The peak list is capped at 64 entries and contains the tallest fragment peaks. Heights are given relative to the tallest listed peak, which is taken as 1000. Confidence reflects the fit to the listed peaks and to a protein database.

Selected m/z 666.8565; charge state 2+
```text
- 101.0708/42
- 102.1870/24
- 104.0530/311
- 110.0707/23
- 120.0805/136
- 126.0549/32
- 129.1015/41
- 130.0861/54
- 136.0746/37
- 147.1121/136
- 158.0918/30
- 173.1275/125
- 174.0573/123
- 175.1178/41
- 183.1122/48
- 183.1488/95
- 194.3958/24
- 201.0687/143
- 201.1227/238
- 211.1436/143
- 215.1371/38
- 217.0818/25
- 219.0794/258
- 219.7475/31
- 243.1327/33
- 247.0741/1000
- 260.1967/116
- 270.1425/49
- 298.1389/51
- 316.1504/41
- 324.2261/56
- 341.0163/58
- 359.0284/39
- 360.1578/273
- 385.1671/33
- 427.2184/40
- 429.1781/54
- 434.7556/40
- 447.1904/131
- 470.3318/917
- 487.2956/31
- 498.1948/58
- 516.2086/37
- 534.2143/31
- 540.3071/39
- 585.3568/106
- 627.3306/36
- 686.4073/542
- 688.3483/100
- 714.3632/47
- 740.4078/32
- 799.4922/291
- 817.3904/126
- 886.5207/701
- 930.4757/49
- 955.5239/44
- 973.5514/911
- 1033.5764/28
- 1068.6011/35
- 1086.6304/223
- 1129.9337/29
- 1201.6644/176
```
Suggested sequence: MDLSSITDPLIK 0.99
Modifications: none | Elemental formula: C58H101N13O20S | Mass error: -1.7 ppm | Cleavages seen: 10 of 11 | From protein: WD repeat- and FYVE domain-containing protein 4 (WDFY4, Q6ZS81) | Residues: 2785-2796 | Stretches of unproven order: P9-L10
What each peak is: 147.1121 y1 | 260.1967 y2 | 470.3318 y4 | 585.3568 y5 | 686.4073 y6 | 799.4922 y7 | 886.5207 y8 | 973.5514 y9 | 1086.6304 y10 | 1201.6644 y11 | 247.0741 b2 | 360.1578 b3 | 447.1904 b4 | 534.2143 b5 | 129.1015 y1-H2O | 130.0861 y1-NH3 | 434.7556 y8-H2O++ | 429.1781 b4-H2O | 516.2086 b5-H2O | 219.0794 a2 | 173.1275 LS-CO internal | 183.1122 LS-H2O internal | 183.1488 PL-CO internal | 201.1227 LS internal | 211.1436 PL internal | 215.1371 IT internal | 217.0818 TD internal | 298.1389 DLS-H2O internal | 316.1504 DLS internal | 324.2261 PLI internal | 427.2184 ITDP internal | 104.0530 immonium M

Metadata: Sample: Homo sapiens. Sample conditions: fraction: 02. The proteins had been digested by trypsin. The peptide ions were fragmented by HCD.